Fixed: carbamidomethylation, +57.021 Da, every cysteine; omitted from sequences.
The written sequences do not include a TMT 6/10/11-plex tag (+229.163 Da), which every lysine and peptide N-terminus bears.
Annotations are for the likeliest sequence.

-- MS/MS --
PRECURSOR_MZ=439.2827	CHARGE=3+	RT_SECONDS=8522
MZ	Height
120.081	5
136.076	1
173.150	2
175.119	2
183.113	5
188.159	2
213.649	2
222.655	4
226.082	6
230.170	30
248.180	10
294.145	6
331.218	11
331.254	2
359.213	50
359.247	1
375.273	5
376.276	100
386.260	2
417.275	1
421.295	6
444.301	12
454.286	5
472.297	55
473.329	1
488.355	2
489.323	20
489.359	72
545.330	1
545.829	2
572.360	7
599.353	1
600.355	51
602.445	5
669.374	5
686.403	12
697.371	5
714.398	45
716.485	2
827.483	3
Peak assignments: 230.17 intact tag, 331.22 a1, 359.21 b1, 359.25 y1-NH3, 376.28 y1, 444.30 a2, 454.29 b2-H2O, 472.30 b2, 489.36 y2, 572.36 a3, 600.36 b3, 602.45 y3, 686.40 a4, 697.37 b4-NH3, 714.40 b4, 716.49 y4, 827.48 b5
Interpretation: ELQNLLK
Conf.: 80%
Runners-up: EIQNLIK - 15%
I/L variants: identical fragment masses.

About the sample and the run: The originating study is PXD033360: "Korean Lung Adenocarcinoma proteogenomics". Sampled organism(s): Homo sapiens. Protein digestion was performed with trypsin. MS instrument: Q Exactive | fragmentation: HCD.